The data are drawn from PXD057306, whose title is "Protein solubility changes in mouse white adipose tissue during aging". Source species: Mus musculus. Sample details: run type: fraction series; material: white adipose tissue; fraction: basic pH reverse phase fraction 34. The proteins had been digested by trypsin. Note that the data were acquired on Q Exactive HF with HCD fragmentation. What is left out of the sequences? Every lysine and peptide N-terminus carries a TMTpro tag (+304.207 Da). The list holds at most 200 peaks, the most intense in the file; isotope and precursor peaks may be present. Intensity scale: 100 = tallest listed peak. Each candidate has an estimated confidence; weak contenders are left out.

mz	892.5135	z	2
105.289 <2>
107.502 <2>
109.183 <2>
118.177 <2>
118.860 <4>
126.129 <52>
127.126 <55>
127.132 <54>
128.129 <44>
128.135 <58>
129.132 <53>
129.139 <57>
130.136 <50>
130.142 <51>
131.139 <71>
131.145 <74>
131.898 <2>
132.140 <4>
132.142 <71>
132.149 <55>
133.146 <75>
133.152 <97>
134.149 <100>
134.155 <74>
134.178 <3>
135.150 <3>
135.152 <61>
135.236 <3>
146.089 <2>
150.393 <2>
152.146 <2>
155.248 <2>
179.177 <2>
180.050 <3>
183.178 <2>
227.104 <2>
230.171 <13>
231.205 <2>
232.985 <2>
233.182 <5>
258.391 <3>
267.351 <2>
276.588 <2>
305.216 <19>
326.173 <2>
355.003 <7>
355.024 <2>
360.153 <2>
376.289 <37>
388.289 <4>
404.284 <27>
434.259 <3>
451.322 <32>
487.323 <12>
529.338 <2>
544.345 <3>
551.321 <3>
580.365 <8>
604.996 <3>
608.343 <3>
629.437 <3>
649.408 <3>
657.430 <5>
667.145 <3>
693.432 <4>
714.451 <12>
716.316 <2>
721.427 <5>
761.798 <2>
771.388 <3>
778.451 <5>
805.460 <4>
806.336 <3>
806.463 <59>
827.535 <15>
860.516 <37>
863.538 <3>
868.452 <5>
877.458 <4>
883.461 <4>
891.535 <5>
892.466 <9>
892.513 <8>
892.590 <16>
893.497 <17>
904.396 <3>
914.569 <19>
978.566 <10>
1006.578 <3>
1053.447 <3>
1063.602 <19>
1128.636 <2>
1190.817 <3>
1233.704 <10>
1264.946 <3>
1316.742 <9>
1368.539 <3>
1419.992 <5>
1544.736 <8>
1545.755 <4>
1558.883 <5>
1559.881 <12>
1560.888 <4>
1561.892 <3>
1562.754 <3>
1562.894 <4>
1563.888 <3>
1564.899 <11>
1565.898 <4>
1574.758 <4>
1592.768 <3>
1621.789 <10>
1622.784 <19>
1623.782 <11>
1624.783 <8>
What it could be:
1. VM[Oxidation]GLGLSPEEK | almost certain
Error: +4.4 ppm; Intensity explained: 83%; Backbone bonds with an ion: 8 of 10; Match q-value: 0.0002; From protein: Apoptosis-inducing factor 1, mitochondrial (Aifm1, Q9Z0X1); Species: Mus musculus; Observed mass: 1783.012 Da
Fragment assignments:
* 126.129 = tag reporter
* 127.126 = tag reporter
* 127.132 = tag reporter
* 128.129 = tag reporter
* 128.135 = tag reporter
* 129.132 = tag reporter
* 129.139 = tag reporter
* 130.136 = tag reporter
* 130.142 = tag reporter
* 131.139 = tag reporter
* 131.145 = tag reporter
* 132.140 = tag reporter
* 132.142 = tag reporter
* 132.149 = tag reporter
* 133.146 = tag reporter
* 133.152 = tag reporter
* 134.149 = tag reporter
* 134.155 = tag reporter
* 135.150 = tag reporter
* 135.152 = tag reporter
* 305.216 = intact tag
* 376.289 = a(1)
* 404.284 = b(1)
* 451.322 = y(1)
* 487.323 = b(2)-CH4SO
* 544.345 = b(3)-CH4SO
* 551.321 = b(2)
* 580.365 = y(2)
* 608.343 = b(3)
* 657.430 = b(4)-CH4SO
* 693.432 = a(4)
* 714.451 = b(5)-CH4SO
* 721.427 = b(4)
* 778.451 = b(5)
* 806.463 = y(4)
* 827.535 = b(6)-CH4SO
* 860.516 = parent-CH4SO++
* 892.513 = parent++
* 914.569 = b(7)-CH4SO
* 978.566 = b(7)
* 1006.578 = y(6)
* 1063.602 = y(7)
* 1233.704 = y(9)
* 1316.742 = y(10)-CH4SO